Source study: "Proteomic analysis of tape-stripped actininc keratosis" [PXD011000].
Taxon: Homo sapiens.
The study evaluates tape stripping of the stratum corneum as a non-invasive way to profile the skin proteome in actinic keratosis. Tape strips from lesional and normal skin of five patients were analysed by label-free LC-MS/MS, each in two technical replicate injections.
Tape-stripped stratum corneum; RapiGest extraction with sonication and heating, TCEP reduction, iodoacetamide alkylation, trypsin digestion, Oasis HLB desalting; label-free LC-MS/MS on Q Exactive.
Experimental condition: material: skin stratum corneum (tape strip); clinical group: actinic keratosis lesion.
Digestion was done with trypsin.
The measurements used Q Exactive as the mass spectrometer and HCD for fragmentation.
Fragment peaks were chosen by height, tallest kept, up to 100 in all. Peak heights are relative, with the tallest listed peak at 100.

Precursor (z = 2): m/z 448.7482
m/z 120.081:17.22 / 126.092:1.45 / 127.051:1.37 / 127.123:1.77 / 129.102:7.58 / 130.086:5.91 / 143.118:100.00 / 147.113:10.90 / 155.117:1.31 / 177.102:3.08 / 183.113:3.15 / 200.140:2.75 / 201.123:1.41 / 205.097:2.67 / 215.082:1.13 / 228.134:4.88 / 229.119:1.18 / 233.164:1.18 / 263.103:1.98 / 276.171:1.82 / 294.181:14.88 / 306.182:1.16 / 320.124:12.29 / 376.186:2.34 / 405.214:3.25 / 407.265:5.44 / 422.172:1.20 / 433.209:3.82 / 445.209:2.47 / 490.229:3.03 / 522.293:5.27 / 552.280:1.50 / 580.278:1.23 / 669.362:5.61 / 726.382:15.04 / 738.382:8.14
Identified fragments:
120.08 imm F
129.10 y1-H2O
130.09 y1-NH3
143.12 a1
147.11 y1
177.10 internal GF-CO
200.14 a2
201.12 internal DL-CO
205.10 internal GF
228.13 b2
229.12 internal DL
263.10 internal FD
276.17 y2-H2O
294.18 y2
320.12 internal GFD
376.19 internal FDL
407.27 y3
433.21 internal GFDL
490.23 b4
522.29 y4
669.36 y5
726.38 y6
Assignment: (cam)-LGFDLFK (confidence 85%)
Monoisotopic mass: 895.4804 Da
Precursor error: +1.7 ppm
Share of listed intensity explained: 88%
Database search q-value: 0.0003
Source protein: Serpin B13 (SERPINB13, Q9UIV8)
Protein's organism: Homo sapiens
Observed mass: 895.482 Da